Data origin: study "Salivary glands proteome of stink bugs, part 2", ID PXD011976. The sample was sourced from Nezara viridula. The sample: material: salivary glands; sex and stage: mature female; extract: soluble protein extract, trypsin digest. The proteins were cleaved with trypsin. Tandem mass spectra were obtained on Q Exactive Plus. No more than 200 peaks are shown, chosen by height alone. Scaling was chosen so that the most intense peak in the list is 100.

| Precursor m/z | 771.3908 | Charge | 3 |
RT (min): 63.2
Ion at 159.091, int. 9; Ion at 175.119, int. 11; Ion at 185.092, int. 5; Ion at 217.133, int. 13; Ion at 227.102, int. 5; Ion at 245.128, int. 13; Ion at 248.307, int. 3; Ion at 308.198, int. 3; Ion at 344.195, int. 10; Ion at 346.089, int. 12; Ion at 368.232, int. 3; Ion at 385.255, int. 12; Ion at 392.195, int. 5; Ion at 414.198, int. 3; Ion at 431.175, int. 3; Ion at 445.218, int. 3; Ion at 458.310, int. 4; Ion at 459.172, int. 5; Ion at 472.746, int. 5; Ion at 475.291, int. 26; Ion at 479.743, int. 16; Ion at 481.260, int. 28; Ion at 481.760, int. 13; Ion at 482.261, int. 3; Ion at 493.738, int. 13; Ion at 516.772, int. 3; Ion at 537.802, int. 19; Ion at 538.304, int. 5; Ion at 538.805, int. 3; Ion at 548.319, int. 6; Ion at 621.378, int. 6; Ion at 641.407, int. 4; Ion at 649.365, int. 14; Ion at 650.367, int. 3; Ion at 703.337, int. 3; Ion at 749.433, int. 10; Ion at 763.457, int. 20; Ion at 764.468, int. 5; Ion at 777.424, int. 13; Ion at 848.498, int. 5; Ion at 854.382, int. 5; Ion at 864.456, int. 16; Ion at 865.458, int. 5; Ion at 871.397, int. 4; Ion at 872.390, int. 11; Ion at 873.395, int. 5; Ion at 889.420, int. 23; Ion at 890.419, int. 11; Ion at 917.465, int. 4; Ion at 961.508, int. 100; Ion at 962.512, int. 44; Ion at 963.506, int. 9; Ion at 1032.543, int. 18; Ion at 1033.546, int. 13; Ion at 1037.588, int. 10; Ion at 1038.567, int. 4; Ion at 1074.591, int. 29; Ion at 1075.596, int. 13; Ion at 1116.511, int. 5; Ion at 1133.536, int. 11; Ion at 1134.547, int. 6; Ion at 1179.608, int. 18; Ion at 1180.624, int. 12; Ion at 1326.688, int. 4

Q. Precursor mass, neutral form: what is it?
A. Neutral mass: 2311.151 Da; formula: (m/z − 1.00728) × 3.

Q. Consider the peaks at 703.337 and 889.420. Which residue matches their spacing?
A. The step is 186.083; tryptophan (W) has residue mass 186.079 and matches it.

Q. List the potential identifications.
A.
1) SPSIFGNWPFFAPSQTYPIR (0.99)

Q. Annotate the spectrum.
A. imm(W) (159.091), y1 (175.119), b2 (185.092), internal PF-28 (217.133), internal PF (245.128), y3-17 (368.232), y3 (385.255), internal PFF (392.195), internal PSQT (414.198), y8-17^2 (472.746), y8^2 (481.260), y8^2 13C (481.760), y8^2 13C2 (482.261), y9^2 (516.772), y4 (548.319), y5 (649.365), y5 13C (650.367), b7 (703.337), y6 (777.424), y7 (864.456), y7 13C (865.458), b8-18 (871.397), b8-17 (872.390), b8-17 13C (873.395), b8 (889.420), b8 13C (890.419), y8 (961.508), y8 13C (962.512), y9 (1032.543), y9 13C (1033.546), b10-17 (1116.511), b10 (1133.536), b10 13C (1134.547), y10 (1179.608), y11 (1326.688)